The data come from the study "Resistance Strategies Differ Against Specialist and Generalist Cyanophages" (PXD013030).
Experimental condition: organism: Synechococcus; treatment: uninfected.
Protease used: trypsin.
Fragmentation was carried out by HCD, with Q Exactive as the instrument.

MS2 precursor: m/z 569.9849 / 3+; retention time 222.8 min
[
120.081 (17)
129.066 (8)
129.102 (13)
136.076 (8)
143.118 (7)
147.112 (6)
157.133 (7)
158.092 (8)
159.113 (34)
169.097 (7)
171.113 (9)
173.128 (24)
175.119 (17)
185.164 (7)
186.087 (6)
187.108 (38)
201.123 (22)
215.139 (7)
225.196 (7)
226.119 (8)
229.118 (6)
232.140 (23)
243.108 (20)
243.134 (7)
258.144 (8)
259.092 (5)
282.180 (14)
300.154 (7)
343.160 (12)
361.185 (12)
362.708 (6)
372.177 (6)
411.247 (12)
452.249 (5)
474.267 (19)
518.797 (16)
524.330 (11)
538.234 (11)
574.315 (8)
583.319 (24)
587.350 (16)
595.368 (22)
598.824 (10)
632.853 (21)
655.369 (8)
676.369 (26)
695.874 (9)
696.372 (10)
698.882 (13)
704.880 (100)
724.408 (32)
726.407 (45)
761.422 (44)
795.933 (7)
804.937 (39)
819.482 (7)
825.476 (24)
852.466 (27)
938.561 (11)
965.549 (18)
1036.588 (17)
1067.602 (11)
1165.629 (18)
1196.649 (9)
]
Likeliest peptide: VSLGSVEALQHLLEGR [99%]
Theoretical neutral mass: 1706.9315 Da
Mass error: +0.8 ppm
Share of listed intensity explained: 68%
Bond coverage: 15 of 15
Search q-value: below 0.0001
Residues whose order the peaks leave open: none
Ions assigned: 143.12 int LG-CO; 158.09 y1-NH3; 159.11 a2; 169.10 b2-H2O; 171.11 int LG; 173.13 int SL-CO; 175.12 y1; 187.11 b2; 201.12 int SL; 215.14 int LE-CO; 229.12 int VE; 232.14 y2; 243.13 int LE; 258.14 int SLG; 282.18 b3-H2O; 300.15 int VEA; 361.19 y3; 362.71 y6 2+; 474.27 y4; 518.80 y9 2+; 574.32 y10-H2O 2+; 583.32 y10 2+; 587.35 y5; 632.85 y11 2+; 676.37 y12 2+; 695.87 y13-H2O 2+; 696.37 y13-NH3 2+; 704.88 y13 2+; 724.41 y6; 761.42 y14 2+; 795.93 y15-H2O 2+; 804.94 y15 2+; 852.47 y7; 965.55 y8; 1036.59 y9; 1165.63 y10
Likely also present: AGNASLEELVMALHVR (3+, m/z 570.64): 129.07 b2; 243.11 b3; 411.25 y3; 524.33 y4; 595.37 y5; 726.41 y6; 825.48 y7; 938.56 y8; 1067.60 y9; 1196.65 y10